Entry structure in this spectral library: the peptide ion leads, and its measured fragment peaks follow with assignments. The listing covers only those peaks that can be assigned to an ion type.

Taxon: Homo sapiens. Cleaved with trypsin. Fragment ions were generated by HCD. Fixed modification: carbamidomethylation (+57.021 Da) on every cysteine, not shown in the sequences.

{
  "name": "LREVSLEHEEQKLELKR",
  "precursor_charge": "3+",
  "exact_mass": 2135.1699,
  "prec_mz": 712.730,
  "Mz": [110.072, 175.120, 416.299, 482.763, 522.317, 545.341, 547.286, 586.840, 611.807, 655.365, 658.430, 675.837, 706.731, 707.058, 739.886, 786.521, 827.465, 860.945, 861.449, 914.582, 917.483, 934.001, 934.503, 964.518, 981.540, 1043.618, 1093.565, 1172.668],
  "height": [0.221, 0.521, 0.120, 0.244, 0.105, 0.131, 0.421, 0.157, 0.280, 0.313, 0.237, 0.250, 0.383, 1.000, 0.233, 0.184, 0.493, 0.096, 0.178, 0.172, 0.112, 0.049, 0.095, 0.099, 0.216, 0.199, 0.076, 0.134],
  "ion": ["immonium H", "y1", "y3", "b8++", "y8++", "y4", "b9++", "y9++", "b10++", "y10++", "y5", "b11++", "prec-H2O+++", "prec-NH3+++", "b12++", "y6", "b7", "b14++", "b14++ iso1", "y7", "b15++", "y15++", "y15++ iso1", "b8", "b16++", "y8", "b9", "y9"]
}
Match confidence: 0.99

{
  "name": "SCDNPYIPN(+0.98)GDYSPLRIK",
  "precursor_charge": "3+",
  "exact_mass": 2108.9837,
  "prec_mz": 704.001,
  "Mz": [129.102, 136.075, 147.113, 212.102, 213.087, 220.074, 230.077, 233.128, 248.070, 261.123, 276.066, 313.722, 327.130, 363.097, 374.208, 375.168, 385.134, 390.109, 449.143, 460.115, 477.139, 490.194, 524.793, 548.202, 557.170, 574.193, 582.310, 621.831, 626.436, 630.831, 687.376, 709.265, 713.465, 720.234, 737.255, 817.435, 850.343, 876.532, 991.549, 1048.590, 1163.600, 1242.643, 1260.657],
  "height": [0.056, 0.307, 0.047, 0.032, 0.058, 0.141, 0.043, 0.213, 0.285, 0.359, 0.042, 0.053, 0.064, 0.169, 0.153, 0.077, 0.149, 0.064, 0.044, 0.059, 0.194, 0.061, 0.058, 0.047, 0.076, 0.155, 0.032, 0.087, 0.215, 0.964, 0.103, 0.078, 0.088, 0.053, 0.135, 0.167, 0.084, 0.102, 0.055, 0.097, 0.190, 0.050, 1.000],
  "ion": ["y1-H2O", "immonium Y", "y1", "int NP", "int PN(+0.98)", "a2", "int DN", "int PY-CO", "b2", "int PY", "int CD", "y5++", "int DNP", "b3", "int PYI", "int NPY", "int PN(+0.98)GD", "int CDN", "a4", "b4-NH3", "b4", "int DNPY", "y9++", "int PN(+0.98)GDY", "b5-NH3", "b5", "y10++", "y11-H2O++", "y5", "y11++", "y12++", "a6", "y6", "b6-NH3", "b6", "y14++", "b7", "y7", "y8", "y9", "y10", "y11-H2O", "y11"]
}
Match confidence: 0.99